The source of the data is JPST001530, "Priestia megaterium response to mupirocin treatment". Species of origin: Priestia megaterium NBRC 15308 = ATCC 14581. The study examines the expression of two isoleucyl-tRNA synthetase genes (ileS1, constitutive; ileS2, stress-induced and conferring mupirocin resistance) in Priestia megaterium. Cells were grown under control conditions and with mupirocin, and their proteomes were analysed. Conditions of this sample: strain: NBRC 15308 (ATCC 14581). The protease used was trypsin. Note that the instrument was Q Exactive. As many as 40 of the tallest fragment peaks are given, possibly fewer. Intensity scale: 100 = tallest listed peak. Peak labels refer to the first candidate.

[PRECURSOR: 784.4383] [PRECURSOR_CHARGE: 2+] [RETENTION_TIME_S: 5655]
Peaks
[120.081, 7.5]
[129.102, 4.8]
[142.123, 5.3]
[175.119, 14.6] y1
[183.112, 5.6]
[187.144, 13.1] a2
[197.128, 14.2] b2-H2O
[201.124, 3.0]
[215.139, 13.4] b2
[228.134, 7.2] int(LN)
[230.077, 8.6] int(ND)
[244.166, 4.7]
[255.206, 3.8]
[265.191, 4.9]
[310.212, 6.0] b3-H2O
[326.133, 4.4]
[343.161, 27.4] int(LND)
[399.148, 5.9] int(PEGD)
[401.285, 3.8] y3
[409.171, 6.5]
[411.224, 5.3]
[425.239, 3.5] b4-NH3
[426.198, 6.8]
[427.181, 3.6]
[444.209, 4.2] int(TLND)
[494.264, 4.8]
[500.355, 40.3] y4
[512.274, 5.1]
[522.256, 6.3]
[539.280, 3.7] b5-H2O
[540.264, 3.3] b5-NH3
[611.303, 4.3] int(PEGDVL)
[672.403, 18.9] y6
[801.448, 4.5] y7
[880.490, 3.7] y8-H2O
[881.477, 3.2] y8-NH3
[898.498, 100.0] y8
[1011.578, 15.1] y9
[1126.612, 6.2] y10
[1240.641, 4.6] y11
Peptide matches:
1) LTLNDLPEGDVLIR, almost certain, 99%
Elemental formula: C69H118N18O23
Calculated monoisotopic mass: 1566.8617 Da
Error: +0.2 ppm
Bonds covered: 10 of 13
Source protein: Putative quinone oxidoreductase YhfP (BG04_2832, A0A0B6A888)
Location: 25-38